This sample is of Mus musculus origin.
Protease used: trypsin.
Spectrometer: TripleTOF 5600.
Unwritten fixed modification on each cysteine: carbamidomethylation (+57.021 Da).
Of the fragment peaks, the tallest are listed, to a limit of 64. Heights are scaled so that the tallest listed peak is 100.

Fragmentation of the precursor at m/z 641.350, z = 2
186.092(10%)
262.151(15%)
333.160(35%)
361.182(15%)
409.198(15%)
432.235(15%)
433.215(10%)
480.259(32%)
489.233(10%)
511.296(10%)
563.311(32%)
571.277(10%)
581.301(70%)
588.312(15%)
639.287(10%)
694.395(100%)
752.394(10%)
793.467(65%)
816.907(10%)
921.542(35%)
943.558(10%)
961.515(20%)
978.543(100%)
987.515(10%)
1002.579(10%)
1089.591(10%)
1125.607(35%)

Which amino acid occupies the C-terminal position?
Arginine, symbol R.

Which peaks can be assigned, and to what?
262.151 y2
480.259 y4
581.301 y5
694.395 y6
793.467 y7
978.543 y9
1125.607 y10
563.311 y10++
361.182 b4
588.312 b6
961.515 y9-NH3
571.277 b6-NH3
1089.591 b11-H2O

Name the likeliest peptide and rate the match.
GVFGQVLTAFSR 0.99

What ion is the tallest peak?
m/z 694.395 is y6: the last 6 residues (LTAFSR), charge 1+.